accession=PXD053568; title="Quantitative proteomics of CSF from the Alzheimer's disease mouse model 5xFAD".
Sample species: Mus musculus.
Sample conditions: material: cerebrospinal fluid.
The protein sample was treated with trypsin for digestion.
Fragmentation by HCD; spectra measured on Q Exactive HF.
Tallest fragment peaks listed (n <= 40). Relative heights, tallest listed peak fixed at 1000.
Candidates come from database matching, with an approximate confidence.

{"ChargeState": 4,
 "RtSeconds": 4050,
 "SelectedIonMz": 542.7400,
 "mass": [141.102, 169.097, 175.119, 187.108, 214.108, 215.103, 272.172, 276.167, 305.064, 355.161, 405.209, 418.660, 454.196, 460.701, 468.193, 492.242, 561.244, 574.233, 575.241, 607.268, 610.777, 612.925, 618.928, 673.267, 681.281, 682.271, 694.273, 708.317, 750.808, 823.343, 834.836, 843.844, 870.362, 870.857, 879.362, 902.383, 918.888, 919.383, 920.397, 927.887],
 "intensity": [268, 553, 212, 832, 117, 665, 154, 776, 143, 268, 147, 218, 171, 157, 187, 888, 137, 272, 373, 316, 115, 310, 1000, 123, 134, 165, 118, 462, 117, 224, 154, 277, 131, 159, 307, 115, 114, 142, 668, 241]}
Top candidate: VDVPAADLSDQVPDTDSETR with a calcium ion in place of two protons (+37.947 Da); the site is not settled
Confidence: 0.90
From protein: Complement C3 (C3, P01027); Observed mass: 2166.931 Da
Assignments:
| m/z | ion |
|---|---|
| 141.102 | internal-PA-CO |
| 169.097 | internal-PA |
| 175.119 | y1 |
| 187.108 | a2 |
| 215.103 | b2 |
| 276.167 | y2 |
| 355.161 | internal-PAAD |
| 405.209 | y3 |
| 460.701 | y8++ |
| 492.242 | y4 |
| 607.268 | y5 |
| 694.273 | y12++ |
| 708.317 | y6 |
| 750.808 | y13++ |
| 823.343 | y7 |
| 834.836 | y15-H2O++ |
| 843.844 | y15++ |
| 870.362 | y16-H2O++ |
| 870.857 | y16-H2O++ 13C |
| 879.362 | y16++ |
| 902.383 | y8-H2O |
| 918.888 | y17-H2O++ |
| 919.383 | y17-NH3++ |
| 920.397 | y8 |
| 927.887 | y17++ |